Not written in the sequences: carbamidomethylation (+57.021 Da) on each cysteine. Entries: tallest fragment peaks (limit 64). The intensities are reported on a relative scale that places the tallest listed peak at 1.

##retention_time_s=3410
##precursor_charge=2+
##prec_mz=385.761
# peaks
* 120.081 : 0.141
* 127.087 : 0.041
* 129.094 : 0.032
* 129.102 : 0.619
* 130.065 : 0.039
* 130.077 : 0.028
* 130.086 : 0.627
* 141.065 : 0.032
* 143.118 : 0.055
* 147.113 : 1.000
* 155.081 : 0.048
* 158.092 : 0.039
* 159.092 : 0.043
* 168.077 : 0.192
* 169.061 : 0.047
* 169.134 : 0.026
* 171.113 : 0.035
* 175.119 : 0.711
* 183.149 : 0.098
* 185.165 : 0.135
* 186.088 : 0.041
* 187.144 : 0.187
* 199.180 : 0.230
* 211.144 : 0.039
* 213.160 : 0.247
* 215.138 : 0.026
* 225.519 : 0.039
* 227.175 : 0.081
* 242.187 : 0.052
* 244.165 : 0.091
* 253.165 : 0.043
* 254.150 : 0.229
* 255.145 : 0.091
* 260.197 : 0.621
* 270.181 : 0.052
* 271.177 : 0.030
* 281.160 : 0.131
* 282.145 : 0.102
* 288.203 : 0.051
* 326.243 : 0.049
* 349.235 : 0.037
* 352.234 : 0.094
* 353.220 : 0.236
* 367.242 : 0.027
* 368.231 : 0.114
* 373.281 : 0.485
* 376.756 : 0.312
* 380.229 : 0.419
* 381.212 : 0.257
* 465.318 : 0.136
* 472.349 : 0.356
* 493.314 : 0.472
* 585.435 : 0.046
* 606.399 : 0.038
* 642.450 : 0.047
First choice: QGIVLLK
Conf.: 99%
Modifications: none
Formula: C36H67N9O9
Calculated mass: 769.5062 Da
Cleavages seen: 6 of 6
Neutral mass: 769.507 Da
Assigned peaks: {"147.11": "y1", "260.20": "y2", "373.28": "y3", "472.35": "y4", "585.44": "y5", "642.45": "y6", "186.09": "b2", "129.10": "y1-H2O", "130.09": "y1-NH3", "242.19": "y2-H2O", "168.08": "b2-H2O", "169.06": "b2-NH3", "281.16": "b3-H2O", "282.15": "b3-NH3", "380.23": "b4-H2O", "381.21": "b4-NH3", "493.31": "b5-H2O", "606.40": "b6-H2O", "158.09": "a2", "271.18": "a3", "376.76": "prec-H2O^2", "143.12": "internal-GI-CO", "171.11": "internal-GI", "185.17": "internal-IV-CO", "199.18": "internal-LL-CO", "213.16": "internal-IV", "227.18": "internal-LL", "270.18": "internal-GIV", "326.24": "internal-IVL"}

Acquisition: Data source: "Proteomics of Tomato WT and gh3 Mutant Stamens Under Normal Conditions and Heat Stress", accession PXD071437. Organism(s): Solanum lycopersicum. Sample details: strain: Micro-Tom; material: stamens from 10 mm floral buds. The digestion used trypsin. Instrument = Q Exactive.